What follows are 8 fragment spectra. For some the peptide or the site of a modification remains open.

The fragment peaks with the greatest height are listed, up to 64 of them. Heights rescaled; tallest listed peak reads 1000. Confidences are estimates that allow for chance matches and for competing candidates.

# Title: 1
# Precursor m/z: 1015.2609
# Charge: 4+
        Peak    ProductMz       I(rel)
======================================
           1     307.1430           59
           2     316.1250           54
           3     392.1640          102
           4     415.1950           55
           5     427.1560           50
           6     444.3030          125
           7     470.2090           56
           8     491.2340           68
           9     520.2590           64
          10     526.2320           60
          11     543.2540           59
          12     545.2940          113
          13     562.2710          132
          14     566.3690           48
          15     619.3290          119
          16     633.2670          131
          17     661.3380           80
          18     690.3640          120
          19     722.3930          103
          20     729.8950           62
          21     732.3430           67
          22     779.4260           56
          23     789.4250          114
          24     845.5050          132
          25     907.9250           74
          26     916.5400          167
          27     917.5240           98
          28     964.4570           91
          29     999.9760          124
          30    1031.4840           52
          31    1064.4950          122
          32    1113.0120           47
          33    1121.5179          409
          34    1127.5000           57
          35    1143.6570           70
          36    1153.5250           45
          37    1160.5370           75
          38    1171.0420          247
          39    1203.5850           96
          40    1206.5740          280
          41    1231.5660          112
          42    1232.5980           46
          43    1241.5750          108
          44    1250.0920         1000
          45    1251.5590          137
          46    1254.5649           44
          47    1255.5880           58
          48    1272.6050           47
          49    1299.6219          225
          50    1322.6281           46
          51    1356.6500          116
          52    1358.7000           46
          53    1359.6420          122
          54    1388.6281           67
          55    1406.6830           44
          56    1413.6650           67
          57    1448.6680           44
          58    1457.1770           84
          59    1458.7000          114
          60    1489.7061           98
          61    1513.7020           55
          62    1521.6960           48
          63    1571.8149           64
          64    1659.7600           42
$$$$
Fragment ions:
444.3030 → y(3) +RLR
722.3930 → y(5) +YD
907.9250 → y(14)++
964.4570 → y(15)++ +L
999.9760 → y(16)++ +A
1064.4950 → y(17)++ +E
1121.5179 → y(18)++ +N
1171.0420 → y(19)++ +V
1206.5740 → y(20)++ +A
1250.0920 → y(21)++ +S
1299.6219 → y(22)++ +V
1356.6500 → y(23)++ +N
1413.6650 → y(24)++ +N
1457.1770 → y(25)++ +S
845.5050 → b(7)
916.5400 → b(8) +A
1143.6570 → b(10) +VQ
729.8950 → b(13)++ +SNN
779.4260 → b(14)++ +V
1113.0120 → y(18)-NH3++
1241.5750 → y(21)-NH3++
1448.6680 → y(25)-NH3++
316.1250 → int. SNN
392.1640 → int. PYM
415.1950 → int. SNNV
491.2340 → int. PYMV
520.2590 → int. KPYM
562.2710 → int. PYMVA
661.3380 → int. PYMVAV
Proposed sequence: LIKPYMVAVQSNNVSAVNEALNEIYAEEEDYDRLR with an M+2 precursor
Assignment confidence: 0.90
Other possibilities: none
Bonds covered: 16 of 34
Precursor neutral mass: 4057.014 Da (M+2 peak)

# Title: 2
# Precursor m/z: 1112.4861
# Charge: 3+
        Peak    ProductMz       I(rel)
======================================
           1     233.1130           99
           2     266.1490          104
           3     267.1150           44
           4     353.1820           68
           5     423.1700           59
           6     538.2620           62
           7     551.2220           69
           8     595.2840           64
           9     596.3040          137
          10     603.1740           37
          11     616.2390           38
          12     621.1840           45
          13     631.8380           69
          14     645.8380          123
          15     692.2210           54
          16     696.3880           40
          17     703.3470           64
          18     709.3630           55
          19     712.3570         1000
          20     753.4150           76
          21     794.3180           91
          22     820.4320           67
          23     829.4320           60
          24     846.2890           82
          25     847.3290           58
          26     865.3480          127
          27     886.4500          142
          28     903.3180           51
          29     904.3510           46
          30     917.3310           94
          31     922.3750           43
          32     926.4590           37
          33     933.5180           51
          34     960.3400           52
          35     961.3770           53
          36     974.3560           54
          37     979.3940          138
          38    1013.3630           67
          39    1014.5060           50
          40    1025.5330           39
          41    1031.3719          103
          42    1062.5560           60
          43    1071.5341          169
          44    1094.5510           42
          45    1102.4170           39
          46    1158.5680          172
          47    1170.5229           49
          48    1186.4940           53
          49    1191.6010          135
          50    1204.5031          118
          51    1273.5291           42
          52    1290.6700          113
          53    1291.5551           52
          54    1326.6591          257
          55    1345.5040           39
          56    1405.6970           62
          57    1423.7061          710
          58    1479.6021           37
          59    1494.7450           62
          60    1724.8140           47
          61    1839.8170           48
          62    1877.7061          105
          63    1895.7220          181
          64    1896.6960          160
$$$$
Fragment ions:
233.1130 → y(2) +VD
829.4320 → y(7)
886.4500 → y(8) +G
1014.5060 → y(10) +GA
1071.5341 → y(11) +G
1158.5680 → y(12) +S
1326.6591 → y(14) +PA
1423.7061 → y(15) +P
712.3570 → y(15)++
1494.7450 → y(16) +A
1724.8140 → y(18) +DD
1839.8170 → y(19) +D
423.1700 → b(3) +MYQ
551.2220 → b(5) +GA
794.3180 → b(8) +GGE
865.3480 → b(9) +A
922.3750 → b(10) +G
979.3940 → b(11) +G
1204.5031 → b(14) +PGA
1291.5551 → b(15) +S
1405.6970 → y(15)-H2O
703.3470 → y(15)-H2O++
847.3290 → b(9)-H2O
904.3510 → b(10)-H2O
961.3770 → b(11)-H2O
1186.4940 → b(14)-H2O
1273.5291 → b(15)-H2O
267.1150 → a(2)
266.1490 → int. APP
353.1820 → int. PPAS
696.3880 → int. PKIEEV
Proposed sequence: MYQGAGGEAGGPGASGM[Oxidation]DDDAPPASGGAGPKIEEVD with an M+1 precursor
Assignment confidence: 0.90
Other possibilities: none
Bonds covered: 19 of 35
Precursor neutral mass: 3334.436 Da (M+1 peak)

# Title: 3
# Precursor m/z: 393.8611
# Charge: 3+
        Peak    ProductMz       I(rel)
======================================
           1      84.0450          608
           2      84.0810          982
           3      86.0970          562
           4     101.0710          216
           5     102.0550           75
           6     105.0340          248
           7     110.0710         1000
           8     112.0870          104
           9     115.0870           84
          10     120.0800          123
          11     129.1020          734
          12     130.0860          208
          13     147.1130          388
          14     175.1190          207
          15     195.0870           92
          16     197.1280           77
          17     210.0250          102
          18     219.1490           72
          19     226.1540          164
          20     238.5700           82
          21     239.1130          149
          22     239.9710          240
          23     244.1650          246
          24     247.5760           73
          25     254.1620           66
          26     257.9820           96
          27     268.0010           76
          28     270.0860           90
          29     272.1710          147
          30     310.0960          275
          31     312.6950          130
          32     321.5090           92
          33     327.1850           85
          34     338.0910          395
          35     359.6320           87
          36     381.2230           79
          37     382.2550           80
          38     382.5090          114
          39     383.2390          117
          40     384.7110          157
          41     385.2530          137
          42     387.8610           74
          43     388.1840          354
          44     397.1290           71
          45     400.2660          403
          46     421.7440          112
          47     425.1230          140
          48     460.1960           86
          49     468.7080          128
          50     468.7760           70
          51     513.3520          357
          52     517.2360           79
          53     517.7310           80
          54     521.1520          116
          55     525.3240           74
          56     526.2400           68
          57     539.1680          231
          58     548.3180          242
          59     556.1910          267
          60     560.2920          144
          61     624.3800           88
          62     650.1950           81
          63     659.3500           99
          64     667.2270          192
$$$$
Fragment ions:
147.1130 → y(1) +K
244.1650 → y(2) +P
400.2660 → y(3) +R
513.3520 → y(4) +L
421.7440 → y(7)++ +SNQ
327.1850 → y(8)+++ +H
338.0910 → b(3) +C[Pyro-carbamidomethyl]GH
425.1230 → b(4) +S
539.1680 → b(5) +N
270.0860 → b(5)++
667.2270 → b(6) +Q
468.7080 → b(8)++ +LR
517.2360 → b(9)++ +P
129.1020 → y(1)-H2O
130.0860 → y(1)-NH3
226.1540 → y(2)-H2O
382.2550 → y(3)-H2O
383.2390 → y(3)-NH3
624.3800 → y(5)-NH3
312.6950 → y(5)-NH3++
521.1520 → b(5)-H2O
650.1950 → b(6)-NH3
460.1960 → b(8)-NH3++
310.0960 → a(3)
397.1290 → a(4)
387.8610 → precursor-H2O+++
388.1840 → precursor-NH3+++
195.0870 → int. GH
254.1620 → int. RP
84.0450 → immonium Q-NH3
84.0810 → immonium K-NH3
86.0970 → immonium L/I
101.0710 → immonium Q
110.0710 → immonium H
112.0870 → immonium R-NH3
Proposed sequence: C[Pyro-carbamidomethyl]GHSNQLRPK
Assignment confidence: 0.70
Other possibilities: something unlisted 0.30
Precursor neutral mass: 1178.561 Da

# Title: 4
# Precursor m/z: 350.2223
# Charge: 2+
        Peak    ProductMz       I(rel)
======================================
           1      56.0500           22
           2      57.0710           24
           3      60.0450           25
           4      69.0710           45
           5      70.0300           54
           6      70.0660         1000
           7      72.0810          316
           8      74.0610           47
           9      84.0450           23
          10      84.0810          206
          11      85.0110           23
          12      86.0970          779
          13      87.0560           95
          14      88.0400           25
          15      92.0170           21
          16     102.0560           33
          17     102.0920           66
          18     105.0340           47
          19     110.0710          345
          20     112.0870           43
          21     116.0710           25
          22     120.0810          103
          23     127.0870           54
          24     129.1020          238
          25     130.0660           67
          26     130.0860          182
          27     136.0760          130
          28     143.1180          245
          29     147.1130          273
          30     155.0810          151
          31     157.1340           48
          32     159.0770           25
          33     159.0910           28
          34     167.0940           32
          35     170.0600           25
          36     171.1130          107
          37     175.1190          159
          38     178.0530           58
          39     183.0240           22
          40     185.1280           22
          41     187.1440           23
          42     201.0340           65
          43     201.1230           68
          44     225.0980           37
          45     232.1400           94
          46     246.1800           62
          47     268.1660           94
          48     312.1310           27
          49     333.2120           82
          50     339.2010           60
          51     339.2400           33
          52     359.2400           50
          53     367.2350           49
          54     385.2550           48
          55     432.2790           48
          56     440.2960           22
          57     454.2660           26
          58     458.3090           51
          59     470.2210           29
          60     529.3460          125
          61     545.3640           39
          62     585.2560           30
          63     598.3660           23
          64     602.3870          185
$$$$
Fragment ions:
147.1130 → y(1) +K
246.1800 → y(2) +V
333.2120 → y(3) +S
432.2790 → y(4) +V
545.3640 → y(5) +L
602.3870 → y(6) +G
155.0810 → b(2) +PG
268.1660 → b(3) +L
367.2350 → b(4) +V
454.2660 → b(5) +S
129.1020 → y(1)-H2O
130.0860 → y(1)-NH3
127.0870 → a(2)
339.2400 → a(4)
143.1180 → int. GL-CO
171.1130 → int. GL
60.0450 → immonium S
70.0660 → immonium P
72.0810 → immonium V
84.0810 → immonium K-NH3
86.0970 → immonium L/I
Proposed sequence: PGLVSVK
Assignment confidence: 0.95
Other possibilities: none
Error: -3.8 ppm
Bonds covered: 6 of 6
Precursor neutral mass: 698.430 Da
Specificity: one end was not made by the enzyme

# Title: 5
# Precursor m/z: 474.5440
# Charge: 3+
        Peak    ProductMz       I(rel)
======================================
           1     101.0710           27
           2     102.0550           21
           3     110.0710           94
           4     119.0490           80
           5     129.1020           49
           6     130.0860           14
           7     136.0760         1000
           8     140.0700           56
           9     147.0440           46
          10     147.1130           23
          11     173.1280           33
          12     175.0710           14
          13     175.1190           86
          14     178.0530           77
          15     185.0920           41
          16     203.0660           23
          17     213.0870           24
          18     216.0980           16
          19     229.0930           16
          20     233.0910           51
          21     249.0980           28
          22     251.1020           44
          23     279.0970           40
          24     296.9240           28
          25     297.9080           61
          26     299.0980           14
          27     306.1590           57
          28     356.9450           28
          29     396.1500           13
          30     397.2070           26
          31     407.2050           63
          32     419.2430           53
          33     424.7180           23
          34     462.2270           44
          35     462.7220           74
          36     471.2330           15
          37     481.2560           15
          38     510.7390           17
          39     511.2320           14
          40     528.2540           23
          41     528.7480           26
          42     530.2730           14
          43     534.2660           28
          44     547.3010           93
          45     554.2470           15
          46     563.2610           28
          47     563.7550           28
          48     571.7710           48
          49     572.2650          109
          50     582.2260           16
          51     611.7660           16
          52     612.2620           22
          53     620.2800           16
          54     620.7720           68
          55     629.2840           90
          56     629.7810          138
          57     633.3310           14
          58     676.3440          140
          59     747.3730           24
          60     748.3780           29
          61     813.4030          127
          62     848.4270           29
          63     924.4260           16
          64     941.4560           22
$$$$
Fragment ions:
175.1190 → y(1) +R
306.1590 → y(2) +M
419.2430 → y(3) +L
547.3010 → y(4) +Q
676.3440 → y(5) +E
813.4030 → y(6) +H
407.2050 → y(6)++
941.4560 → y(7) +Q
471.2330 → y(7)++
528.7480 → y(8)++ +N[Deamidated]
572.2650 → y(9)++ +S
629.7810 → y(10)++ +D
279.0970 → b(2) +YD
530.2730 → y(4)-NH3
924.4260 → y(7)-NH3
462.2270 → y(7)-H2O++
462.7220 → y(7)-NH3++
563.2610 → y(9)-H2O++
563.7550 → y(9)-NH3++
620.7720 → y(10)-H2O++
251.1020 → a(2)
175.0710 → int. DS-CO
203.0660 → int. DS
101.0710 → immonium Q
102.0550 → immonium E
110.0710 → immonium H
136.0760 → immonium Y
Proposed sequence: YDSN[Deamidated]QHEQLMR
Assignment confidence: 0.80
Other possibilities: YDSNQHEQLMR with an M+1 precursor 0.15
Deamidation and a 13C precursor both add about 1 Da.
Precursor neutral mass: 1420.610 Da

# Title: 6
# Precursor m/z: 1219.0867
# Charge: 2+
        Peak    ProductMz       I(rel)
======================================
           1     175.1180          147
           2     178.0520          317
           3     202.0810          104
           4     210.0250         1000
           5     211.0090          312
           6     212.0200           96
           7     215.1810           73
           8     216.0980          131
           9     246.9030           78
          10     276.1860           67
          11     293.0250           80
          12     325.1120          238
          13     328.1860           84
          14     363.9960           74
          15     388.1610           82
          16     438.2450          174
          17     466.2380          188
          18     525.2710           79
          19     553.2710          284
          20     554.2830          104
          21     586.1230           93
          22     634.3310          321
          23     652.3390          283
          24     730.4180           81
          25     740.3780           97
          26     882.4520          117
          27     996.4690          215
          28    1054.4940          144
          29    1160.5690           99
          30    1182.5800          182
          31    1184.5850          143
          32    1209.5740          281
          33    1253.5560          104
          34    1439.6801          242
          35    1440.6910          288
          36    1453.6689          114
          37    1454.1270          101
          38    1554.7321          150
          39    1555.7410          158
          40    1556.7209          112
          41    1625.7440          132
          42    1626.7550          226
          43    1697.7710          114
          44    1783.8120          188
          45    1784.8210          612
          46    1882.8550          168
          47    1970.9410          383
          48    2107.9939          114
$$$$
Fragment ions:
175.1180 → y(1) +R
730.4180 → y(6)
1182.5800 → y(10)
1439.6801 → y(13) +AAD
1554.7321 → y(14) +D
1625.7440 → y(15) +A
1783.8120 → y(17) +SA
1882.8550 → y(18) +V
216.0980 → b(3) +GAS
466.2380 → b(5) +LH
553.2710 → b(6) +S
652.3390 → b(7) +V
996.4690 → b(11)
1253.5560 → b(14) +AAD
634.3310 → b(7)-H2O
1556.7209 → b(17)-H2O
438.2450 → a(5)
525.2710 → a(6)
1209.5740 → precursor-NH3++
1440.6910 → y(13) 13C
1555.7410 → y(14) 13C
1626.7550 → y(15) 13C
1784.8210 → y(17) 13C
Proposed sequence: GASLHSVSAADAADSFSMLNKEAR with an M+2 precursor
Assignment confidence: 0.90
Other possibilities: none
Bonds covered: 10 of 23
Precursor neutral mass: 2436.159 Da (M+2 peak)

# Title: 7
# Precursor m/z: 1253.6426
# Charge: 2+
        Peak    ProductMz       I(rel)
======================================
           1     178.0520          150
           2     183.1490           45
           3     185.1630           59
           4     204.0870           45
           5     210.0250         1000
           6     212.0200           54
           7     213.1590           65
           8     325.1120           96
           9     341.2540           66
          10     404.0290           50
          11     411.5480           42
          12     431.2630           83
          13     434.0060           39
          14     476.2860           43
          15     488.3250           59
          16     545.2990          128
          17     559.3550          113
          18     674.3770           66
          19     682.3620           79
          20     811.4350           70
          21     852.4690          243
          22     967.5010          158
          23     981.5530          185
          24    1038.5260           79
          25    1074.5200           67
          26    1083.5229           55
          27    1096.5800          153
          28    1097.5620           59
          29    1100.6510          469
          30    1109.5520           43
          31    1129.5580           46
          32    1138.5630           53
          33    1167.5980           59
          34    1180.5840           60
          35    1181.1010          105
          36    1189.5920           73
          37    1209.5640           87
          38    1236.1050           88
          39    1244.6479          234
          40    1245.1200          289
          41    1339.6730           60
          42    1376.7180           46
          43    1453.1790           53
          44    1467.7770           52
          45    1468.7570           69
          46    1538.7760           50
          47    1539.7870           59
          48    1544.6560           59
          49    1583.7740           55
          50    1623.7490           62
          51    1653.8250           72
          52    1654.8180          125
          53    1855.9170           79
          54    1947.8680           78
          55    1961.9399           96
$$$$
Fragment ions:
431.2630 → y(4)
545.2990 → y(5) +N
682.3620 → y(6) +H
852.4690 → y(8) +GL
967.5010 → y(9) +N[Deamidated]
1167.5980 → y(11) +SL
1467.7770 → y(14) +ATQ
341.2540 → b(3) +KLV
488.3250 → b(4) +F
1038.5260 → b(10)
1109.5520 → b(11) +A
1538.7760 → b(15)
1653.8250 → b(16) +N[Deamidated]
1855.9170 → y(18)-H2O
1074.5200 → y(21)-NH3++
1180.5840 → y(23)-NH3++
1244.6479 → precursor-NH3++
1539.7870 → b(15) 13C
1654.8180 → b(16) 13C
Proposed sequence: KLVFGSFSGDATQSLN[Deamidated]GLHNGNLK with an M+1 precursor
Assignment confidence: 0.90
Other possibilities: none
Bonds covered: 10 of 23
Precursor neutral mass: 2505.271 Da (M+1 peak)

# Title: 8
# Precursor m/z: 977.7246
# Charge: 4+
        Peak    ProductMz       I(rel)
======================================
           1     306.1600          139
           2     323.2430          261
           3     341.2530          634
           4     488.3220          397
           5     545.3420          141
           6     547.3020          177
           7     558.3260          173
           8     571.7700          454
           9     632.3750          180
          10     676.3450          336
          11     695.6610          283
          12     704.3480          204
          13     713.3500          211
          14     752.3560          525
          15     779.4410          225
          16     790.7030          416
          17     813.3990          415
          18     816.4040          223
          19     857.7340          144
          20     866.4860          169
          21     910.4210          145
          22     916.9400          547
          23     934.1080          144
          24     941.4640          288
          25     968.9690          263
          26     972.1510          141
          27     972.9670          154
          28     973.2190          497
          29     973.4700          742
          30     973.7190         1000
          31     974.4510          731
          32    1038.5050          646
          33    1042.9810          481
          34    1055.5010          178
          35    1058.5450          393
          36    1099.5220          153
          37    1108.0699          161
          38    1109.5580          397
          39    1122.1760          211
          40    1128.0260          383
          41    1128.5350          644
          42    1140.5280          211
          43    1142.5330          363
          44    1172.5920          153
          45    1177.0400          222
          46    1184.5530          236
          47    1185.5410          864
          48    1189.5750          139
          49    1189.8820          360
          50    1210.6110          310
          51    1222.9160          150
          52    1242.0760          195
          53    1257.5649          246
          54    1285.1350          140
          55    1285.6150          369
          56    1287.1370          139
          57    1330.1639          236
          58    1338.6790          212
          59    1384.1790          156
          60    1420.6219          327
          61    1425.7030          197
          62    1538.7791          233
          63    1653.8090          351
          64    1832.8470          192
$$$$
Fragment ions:
306.1600 → y(2) +MR
547.3020 → y(4) +QL
676.3450 → y(5) +E
813.3990 → y(6) +H
941.4640 → y(7) +Q
1055.5010 → y(8) +N
1142.5330 → y(9) +S
571.7700 → y(9)++
1257.5649 → y(10) +D
1420.6219 → y(11) +Y
1832.8470 → y(15)
916.9400 → y(15)++
974.4510 → y(16)++ +N[Deamidated]
1042.9810 → y(17)++ +H
695.6610 → y(17)+++
1099.5220 → y(18)++ +L
1128.0260 → y(19)++ +G
752.3560 → y(19)+++
1140.5280 → y(31)+++
341.2530 → b(3) +KLV
488.3220 → b(4) +F
545.3420 → b(5) +G
632.3750 → b(6) +S
779.4410 → b(7) +F
866.4860 → b(8) +S
1038.5050 → b(10) +GD
1109.5580 → b(11) +A
1210.6110 → b(12) +T
1338.6790 → b(13) +Q
1425.7030 → b(14) +S
713.3500 → b(14)++
1538.7791 → b(15) +L
323.2430 → b(3)-H2O
704.3480 → b(14)-H2O++
972.9670 → precursor-H2O++++
973.2190 → precursor-NH3++++
973.4700 → precursor-NH3++++ 13C
973.7190 → precursor-NH3++++ 13C2
1128.5350 → y(19)++ 13C
Proposed sequence: KLVFGSFSGDATQSLNGLHN[Deamidated]GNLKYDSNQHEQLMR with an M+1 precursor
Assignment confidence: 0.90
Other possibilities: none
Bonds covered: 26 of 34
Precursor neutral mass: 3906.869 Da (M+1 peak)

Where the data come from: The sample was sourced from Arabidopsis thaliana. The digest was prepared with trypsin.